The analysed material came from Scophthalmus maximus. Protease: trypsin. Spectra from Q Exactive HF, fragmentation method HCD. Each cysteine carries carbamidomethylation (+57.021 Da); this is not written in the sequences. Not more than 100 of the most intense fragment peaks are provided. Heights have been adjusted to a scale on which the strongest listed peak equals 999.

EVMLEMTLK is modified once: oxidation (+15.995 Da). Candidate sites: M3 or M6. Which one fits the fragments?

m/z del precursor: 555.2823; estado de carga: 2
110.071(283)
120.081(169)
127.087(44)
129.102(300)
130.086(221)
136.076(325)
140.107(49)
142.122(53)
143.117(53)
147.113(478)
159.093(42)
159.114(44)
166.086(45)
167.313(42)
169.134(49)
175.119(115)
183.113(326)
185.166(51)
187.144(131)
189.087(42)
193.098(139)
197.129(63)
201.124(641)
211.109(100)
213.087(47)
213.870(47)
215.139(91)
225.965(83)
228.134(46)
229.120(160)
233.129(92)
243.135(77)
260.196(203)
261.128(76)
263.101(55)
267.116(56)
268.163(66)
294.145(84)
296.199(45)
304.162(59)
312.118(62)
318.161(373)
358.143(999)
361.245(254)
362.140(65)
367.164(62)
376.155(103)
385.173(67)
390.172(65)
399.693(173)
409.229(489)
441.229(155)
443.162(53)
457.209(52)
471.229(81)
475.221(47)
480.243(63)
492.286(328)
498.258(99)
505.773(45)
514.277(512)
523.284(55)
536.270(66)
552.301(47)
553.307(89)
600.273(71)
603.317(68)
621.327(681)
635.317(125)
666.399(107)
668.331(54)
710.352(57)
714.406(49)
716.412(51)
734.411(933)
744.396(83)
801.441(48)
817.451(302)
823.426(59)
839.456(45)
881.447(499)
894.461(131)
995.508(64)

The site that agrees with y4 at 492.286, y5 at 621.327 and y6 at 734.411 is M3 and not M6. The answer is M3, corresponding to EVM(ox)LEMTLK.

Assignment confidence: very high, 99%
Assignments:
mz,ion
129.10,y1-H2O
130.09,y1-NH3
147.11,y1
187.14,internal-TL-CO
197.13,internal-TL-H2O
201.12,a2
211.11,b2-H2O
215.14,internal-TL
229.12,b2
243.14,internal-LE
260.20,y2
261.13,internal-M(ox)L
358.14,b3-H2O
361.25,y3
362.14,internal-EMT
376.16,b3
390.17,internal-M(ox)LE
409.23,y7-CH4SO++
441.23,y7++
471.23,b4-H2O
475.22,internal-LEMT
492.29,y4
523.28,precursor-CH4SO++
600.27,b5-H2O
603.32,y5-H2O
621.33,y5
734.41,y6
817.45,y7-CH4SO
881.45,y7